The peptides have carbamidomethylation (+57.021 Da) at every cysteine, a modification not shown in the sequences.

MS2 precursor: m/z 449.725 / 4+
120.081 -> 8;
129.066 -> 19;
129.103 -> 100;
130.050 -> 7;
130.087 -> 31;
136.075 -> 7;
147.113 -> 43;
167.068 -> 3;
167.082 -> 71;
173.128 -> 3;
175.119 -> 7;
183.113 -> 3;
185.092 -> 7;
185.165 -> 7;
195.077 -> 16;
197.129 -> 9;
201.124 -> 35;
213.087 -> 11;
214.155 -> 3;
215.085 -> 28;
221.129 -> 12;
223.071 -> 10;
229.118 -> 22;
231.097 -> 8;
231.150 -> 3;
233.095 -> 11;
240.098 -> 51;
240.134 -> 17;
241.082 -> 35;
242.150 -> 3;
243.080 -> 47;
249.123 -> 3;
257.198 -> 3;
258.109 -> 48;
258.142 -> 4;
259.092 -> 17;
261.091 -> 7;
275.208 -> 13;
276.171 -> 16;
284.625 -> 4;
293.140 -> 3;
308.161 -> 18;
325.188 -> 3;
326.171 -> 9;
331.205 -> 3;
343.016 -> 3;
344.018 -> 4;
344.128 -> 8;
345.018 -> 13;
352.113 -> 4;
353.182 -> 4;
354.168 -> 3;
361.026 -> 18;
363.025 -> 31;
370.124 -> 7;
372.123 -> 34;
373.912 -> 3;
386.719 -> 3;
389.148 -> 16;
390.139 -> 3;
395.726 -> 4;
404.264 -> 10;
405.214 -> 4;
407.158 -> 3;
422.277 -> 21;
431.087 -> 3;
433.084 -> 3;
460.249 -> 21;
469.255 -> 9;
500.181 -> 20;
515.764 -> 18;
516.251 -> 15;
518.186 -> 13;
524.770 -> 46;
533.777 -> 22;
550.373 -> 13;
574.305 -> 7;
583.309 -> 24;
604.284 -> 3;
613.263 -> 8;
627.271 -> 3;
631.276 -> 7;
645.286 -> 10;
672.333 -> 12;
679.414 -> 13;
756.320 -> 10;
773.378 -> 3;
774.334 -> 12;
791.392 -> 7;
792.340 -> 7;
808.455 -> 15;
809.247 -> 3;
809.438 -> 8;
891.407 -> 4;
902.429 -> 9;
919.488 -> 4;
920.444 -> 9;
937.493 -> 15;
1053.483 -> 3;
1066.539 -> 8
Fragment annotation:
- y1, 147.113
- y2, 275.208
- y3, 422.277
- y4, 550.373
- y5, 679.414
- y6, 808.455
- y7, 937.493
- y7++, 469.255
- y8, 1066.539
- y8++, 533.777
- y9++, 583.309
- b2, 261.091
- b3, 390.139
- b4, 518.186
- b5, 631.276
- y1-H2O, 129.103
- y1-NH3, 130.087
- y2-H2O, 257.198
- y3-H2O, 404.264
- y5-H2O++, 331.205
- y6-H2O++, 395.726
- y7-H2O, 919.488
- y7-H2O++, 460.249
- y8-H2O++, 524.770
- y9-H2O++, 574.305
- b2-H2O, 243.080
- b3-H2O, 372.123
- b4-H2O, 500.181
- b5-H2O, 613.263
- a2, 233.095
- MEQ internal, 389.148
- EKF internal, 405.214
- Imm-F, 120.081
Peptide: EMEQIVEEEEKFKK 99%
Monoisotopic mass: 1794.8710 Da; Share of listed intensity explained: 44%; Protein match: Harmonin (USH1C, Q9Y6N9); Location: 359-372; Organism: Homo sapiens; Observed mass: 1794.871 Da; Residues the ladder does not order: E1-M2

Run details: The origin of the sample is Homo sapiens. Protein digestion was performed with trypsin. The fragmentation method was HCD.